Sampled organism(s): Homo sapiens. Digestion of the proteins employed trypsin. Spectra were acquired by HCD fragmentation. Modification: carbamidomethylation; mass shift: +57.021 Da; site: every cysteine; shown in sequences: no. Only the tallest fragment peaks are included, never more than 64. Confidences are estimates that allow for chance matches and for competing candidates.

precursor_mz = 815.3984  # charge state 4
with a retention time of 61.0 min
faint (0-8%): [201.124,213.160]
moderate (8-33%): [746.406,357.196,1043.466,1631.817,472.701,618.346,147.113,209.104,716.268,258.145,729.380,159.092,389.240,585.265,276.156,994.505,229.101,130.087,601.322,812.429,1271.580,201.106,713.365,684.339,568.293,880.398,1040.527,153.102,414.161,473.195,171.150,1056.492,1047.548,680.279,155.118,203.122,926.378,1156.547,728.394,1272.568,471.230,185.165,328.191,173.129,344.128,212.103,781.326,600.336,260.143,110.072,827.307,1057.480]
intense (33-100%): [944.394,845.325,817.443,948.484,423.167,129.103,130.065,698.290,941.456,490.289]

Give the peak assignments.
147.113 → y1
276.156 → y2
389.240 → y3
490.289 → y4
618.346 → y5
746.406 → y6
817.443 → y7
948.484 → y8
1047.548 → y9
1631.817 → y15
994.505 → y18²⁺
209.104 → b2
698.290 → b6
845.325 → b7
423.167 → b7²⁺
944.394 → b8
472.701 → b8²⁺
1043.466 → b9
1156.547 → b10
1271.580 → b11
129.103 → y1-H2O
130.087 → y1-NH3
258.145 → y2-H2O
600.336 → y5-H2O
601.322 → y5-NH3
728.394 → y6-H2O
729.380 → y6-NH3
680.279 → b6-H2O
781.326 → b7-CH4SO
414.161 → b7-H2O²⁺
880.398 → b8-CH4SO
926.378 → b8-H2O
185.165 → int. VL-CO
201.106 → int. PM-CO
212.103 → int. PGG
213.160 → int. VL
229.101 → int. PM
260.143 → int. MK
344.128 → int. DPM
357.196 → int. PMK
568.293 → int. PMKPGG
585.265 → int. PGGPFE
110.072 → imm(H)
159.092 → imm(W)

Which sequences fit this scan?
AHSDTWM(ox)VVLDPMKPGGPFEVMAQQTLEK
Estimated confidence: very strong, 99%
Not ruled out: none

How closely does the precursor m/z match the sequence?
The error is +2.6 ppm relative to the theoretical m/z of 815.3963.

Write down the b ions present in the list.
b2, b6, b7, b8, b9, b10 and b11.

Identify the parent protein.
Sialate O-acetylesterase (SIAE, Q9HAT2), residues 77 to 105.

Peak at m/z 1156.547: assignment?
m/z 1156.547, ion b10, the first 10 residues (AHSDTWMVVL), charge 1+.